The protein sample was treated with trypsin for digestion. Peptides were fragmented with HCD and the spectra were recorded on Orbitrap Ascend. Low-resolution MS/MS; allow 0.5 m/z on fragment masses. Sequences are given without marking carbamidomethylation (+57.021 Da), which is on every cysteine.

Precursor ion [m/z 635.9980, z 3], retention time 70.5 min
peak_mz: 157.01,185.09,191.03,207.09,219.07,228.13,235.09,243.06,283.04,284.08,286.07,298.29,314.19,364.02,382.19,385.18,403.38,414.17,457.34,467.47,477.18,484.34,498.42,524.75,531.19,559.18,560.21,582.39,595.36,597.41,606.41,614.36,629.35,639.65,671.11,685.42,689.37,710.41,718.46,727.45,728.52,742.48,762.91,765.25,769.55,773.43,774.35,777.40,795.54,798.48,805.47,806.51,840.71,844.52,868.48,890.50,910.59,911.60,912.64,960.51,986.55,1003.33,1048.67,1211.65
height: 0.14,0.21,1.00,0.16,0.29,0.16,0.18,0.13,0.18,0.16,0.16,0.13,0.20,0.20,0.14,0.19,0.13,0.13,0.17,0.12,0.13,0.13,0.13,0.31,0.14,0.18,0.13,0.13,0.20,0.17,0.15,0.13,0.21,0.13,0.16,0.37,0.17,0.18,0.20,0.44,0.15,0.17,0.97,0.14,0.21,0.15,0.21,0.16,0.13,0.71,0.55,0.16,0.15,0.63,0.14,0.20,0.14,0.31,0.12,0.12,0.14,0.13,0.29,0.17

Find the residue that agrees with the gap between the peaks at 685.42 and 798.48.
The peaks are 113.06 apart, matching leucine or isoleucine (L/I) with residue mass 113.08.

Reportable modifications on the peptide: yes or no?
Yes; a heavy SILAC label on K16.

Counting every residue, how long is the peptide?
16 residues long.

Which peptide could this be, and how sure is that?
AFYAELYHIISSNLEK(+8)
How sure: 0.99

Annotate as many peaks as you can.
a2 = 191.03 | b2 = 219.07 | b3 = 382.19 | b8++ = 498.42 | y9++ = 524.75 | b5 = 582.39 | y10++ = 606.41 | y6 = 685.42 | b12-H2O++ = 689.37 | y12++ = 727.45 | y13++ = 762.91 | y7 = 798.48 | y14++ = 844.52 | y8 = 911.60 | y8 isotope = 912.64 | y9 = 1048.67 | y10 = 1211.65